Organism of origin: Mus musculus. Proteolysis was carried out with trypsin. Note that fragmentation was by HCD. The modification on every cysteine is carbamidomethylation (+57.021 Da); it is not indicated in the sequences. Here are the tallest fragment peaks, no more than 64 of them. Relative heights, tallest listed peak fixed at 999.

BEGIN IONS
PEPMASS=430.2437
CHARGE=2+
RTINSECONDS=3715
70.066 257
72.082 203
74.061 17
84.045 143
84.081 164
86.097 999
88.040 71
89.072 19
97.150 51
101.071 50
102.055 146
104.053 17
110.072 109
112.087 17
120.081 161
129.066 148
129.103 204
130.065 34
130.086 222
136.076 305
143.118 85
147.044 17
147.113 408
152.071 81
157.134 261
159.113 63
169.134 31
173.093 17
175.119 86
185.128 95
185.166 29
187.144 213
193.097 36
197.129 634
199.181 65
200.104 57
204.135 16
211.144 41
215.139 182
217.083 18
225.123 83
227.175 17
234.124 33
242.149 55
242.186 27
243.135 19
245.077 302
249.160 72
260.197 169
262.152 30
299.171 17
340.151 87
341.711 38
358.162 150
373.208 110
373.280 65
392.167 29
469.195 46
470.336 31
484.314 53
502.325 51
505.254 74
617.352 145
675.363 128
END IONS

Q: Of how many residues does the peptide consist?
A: Residues: 7.

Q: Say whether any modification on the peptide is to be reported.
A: The answer is no.

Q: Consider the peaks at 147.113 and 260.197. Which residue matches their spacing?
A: That is a gap of 113.084, so it matches leucine or isoleucine (L/I) (residue mass 113.084).

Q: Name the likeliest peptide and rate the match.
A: EIDELIK (confidence 0.95)

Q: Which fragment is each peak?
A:
147.113,y1
260.197,y2
373.280,y3
502.325,y4
617.352,y5
243.135,b2
358.162,b3
129.103,y1-H2O
130.086,y1-NH3
242.186,y2-H2O
484.314,y4-H2O
225.123,b2-H2O
340.151,b3-H2O
469.195,b4-H2O
102.055,a1
215.139,a2
84.045,imm E-H2O
84.081,imm K-NH3
86.097,imm L/I
88.040,imm D

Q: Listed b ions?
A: b2 and b3.

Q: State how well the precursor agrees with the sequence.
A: Referenced to the computed m/z of 430.2422, the error is +3.5 ppm.

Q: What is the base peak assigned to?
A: The ion imm L/I gives the peak at m/z 86.097; it corresponds to the immonium ion of leucine or isoleucine.